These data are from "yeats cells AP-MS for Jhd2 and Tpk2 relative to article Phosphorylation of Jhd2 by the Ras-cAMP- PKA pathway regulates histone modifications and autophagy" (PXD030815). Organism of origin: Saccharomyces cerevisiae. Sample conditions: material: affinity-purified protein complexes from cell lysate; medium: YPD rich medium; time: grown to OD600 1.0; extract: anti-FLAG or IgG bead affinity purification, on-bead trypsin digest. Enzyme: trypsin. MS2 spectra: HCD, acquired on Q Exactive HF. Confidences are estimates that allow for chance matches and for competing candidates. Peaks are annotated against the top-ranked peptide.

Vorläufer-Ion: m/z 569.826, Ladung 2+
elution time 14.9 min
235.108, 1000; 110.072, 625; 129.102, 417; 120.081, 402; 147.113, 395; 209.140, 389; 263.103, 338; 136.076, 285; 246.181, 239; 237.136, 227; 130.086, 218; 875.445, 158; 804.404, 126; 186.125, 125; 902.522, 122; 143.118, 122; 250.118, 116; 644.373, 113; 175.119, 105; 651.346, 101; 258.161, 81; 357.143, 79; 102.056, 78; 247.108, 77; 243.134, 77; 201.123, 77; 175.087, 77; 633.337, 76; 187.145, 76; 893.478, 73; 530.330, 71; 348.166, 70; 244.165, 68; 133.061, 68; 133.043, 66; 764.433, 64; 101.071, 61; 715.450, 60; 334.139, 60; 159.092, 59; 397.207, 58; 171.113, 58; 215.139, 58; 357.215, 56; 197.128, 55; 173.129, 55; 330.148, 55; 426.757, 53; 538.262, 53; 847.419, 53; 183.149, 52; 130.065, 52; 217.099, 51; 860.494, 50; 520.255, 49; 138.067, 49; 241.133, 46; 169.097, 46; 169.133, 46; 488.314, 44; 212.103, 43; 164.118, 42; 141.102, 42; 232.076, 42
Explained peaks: 110.072 (H immonium); 129.102 (y1-H2O); 147.113 (y1); 209.140 (a2); 246.181 (y2); 237.136 (b2); 130.086 (y1-NH3); 902.522 (y8); 651.346 (b6); 102.056 (E immonium); 633.337 (b6-H2O); 893.478 (b8); 348.166 (b3-H2O); 764.433 (b7); 357.215 (y3-H2O); 538.262 (b5); 520.255 (b5-H2O); 488.314 (y4)
Candidate: HVEATILEVK
Confidence in the match: 0.99
Next best: n/a
Modified residues: none
Monoisotopic mass: 1137.6394 Da
Cleavages seen: 6 of 9
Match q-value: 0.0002
Observed mass: 1137.637 Da
Cleavage: one end was not made by the enzyme